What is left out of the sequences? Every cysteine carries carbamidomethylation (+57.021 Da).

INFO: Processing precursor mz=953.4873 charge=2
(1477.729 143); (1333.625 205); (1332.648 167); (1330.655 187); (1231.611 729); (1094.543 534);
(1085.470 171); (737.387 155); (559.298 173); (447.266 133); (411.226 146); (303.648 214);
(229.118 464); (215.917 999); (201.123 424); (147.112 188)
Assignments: y1 +K (147.112) | y6 (737.387) | y10 (1094.543) | y11 +H (1231.611) | y12 +V (1330.655) | y13 +F (1477.729) | b2 +EV (229.118) | b12 (1332.648) | b4-H2O (411.226) | a2 (201.123)
Leading candidate: EVVTFVHGQTAYQEAVK (99%)
PTMs: none; Formula: C86H132N22O27; Precursor error: -1.7 ppm; Share of listed intensity explained: 62%; Bond coverage: 8 of 16; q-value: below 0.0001; Protein match: Tyrosine--tRNA ligase (tyrS, Q8DS44); Position in protein: 300-316; Species: Streptococcus mutans; Order taken from the database: E1-V2, V3-T4, G8-A11, Q13-V16

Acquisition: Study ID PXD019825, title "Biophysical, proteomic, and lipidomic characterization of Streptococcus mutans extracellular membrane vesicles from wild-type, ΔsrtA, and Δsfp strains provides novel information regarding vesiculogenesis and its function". This sample is of Streptococcus mutans serotype C origin. Sample conditions: material: cytoplasmic membrane; medium: Terleckyj defined medium; genotype: srtA deletion. Proteolysis was carried out with trypsin. Instrument | Q Exactive HF.